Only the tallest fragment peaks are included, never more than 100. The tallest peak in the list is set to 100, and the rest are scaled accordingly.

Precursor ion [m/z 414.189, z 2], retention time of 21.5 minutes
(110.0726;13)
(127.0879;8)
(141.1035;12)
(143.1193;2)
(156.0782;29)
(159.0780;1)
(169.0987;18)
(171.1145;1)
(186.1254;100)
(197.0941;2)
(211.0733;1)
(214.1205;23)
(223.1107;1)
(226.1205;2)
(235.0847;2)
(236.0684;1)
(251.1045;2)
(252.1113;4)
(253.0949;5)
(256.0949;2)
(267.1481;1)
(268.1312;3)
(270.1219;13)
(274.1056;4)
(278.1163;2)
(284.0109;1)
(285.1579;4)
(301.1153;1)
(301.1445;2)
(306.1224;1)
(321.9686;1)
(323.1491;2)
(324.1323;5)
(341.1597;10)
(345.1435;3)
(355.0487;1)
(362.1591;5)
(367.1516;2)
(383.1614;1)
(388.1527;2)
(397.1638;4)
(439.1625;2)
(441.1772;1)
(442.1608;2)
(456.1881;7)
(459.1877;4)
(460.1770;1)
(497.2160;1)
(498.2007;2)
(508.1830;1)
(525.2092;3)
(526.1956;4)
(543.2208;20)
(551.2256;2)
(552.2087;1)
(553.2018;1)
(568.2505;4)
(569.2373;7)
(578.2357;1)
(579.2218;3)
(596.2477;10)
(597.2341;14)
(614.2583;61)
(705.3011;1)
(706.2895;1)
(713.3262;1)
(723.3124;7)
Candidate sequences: {"NVASDANH": 0.99}
Modified residues: none | Molecular formula: C32H50N12O14 | Backbone bonds with an ion: 7 of 7 | Precursor neutral mass: 826.363 Da
Peak annotations: 110.0726 (Imm-H); 143.1193 (internal VA-CO); 156.0782 (y1); 159.0780 (internal AS); 171.1145 (internal VA); 186.1254 (a2); 197.0941 (b2-NH3); 214.1205 (b2); 252.1113 (y2-H2O); 253.0949 (y2-NH3); 256.0949 (internal ASD-H2O); 267.1481 (b3-H2O); 268.1312 (b3-NH3); 270.1219 (y2); 274.1056 (internal ASD); 285.1579 (b3); 301.1153 (internal DAN); 323.1491 (y3-H2O); 324.1323 (y3-NH3); 341.1597 (y3); 345.1435 (internal ASDA); 388.1527 (internal SDAN); 439.1625 (y4-NH3); 456.1881 (y4); 525.2092 (y5-H2O); 526.1956 (y5-NH3); 543.2208 (y5); 596.2477 (y6-H2O); 597.2341 (y6-NH3); 614.2583 (y6); 713.3262 (y7)

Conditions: Origin (species): Homo sapiens. Fragmentation type: HCD.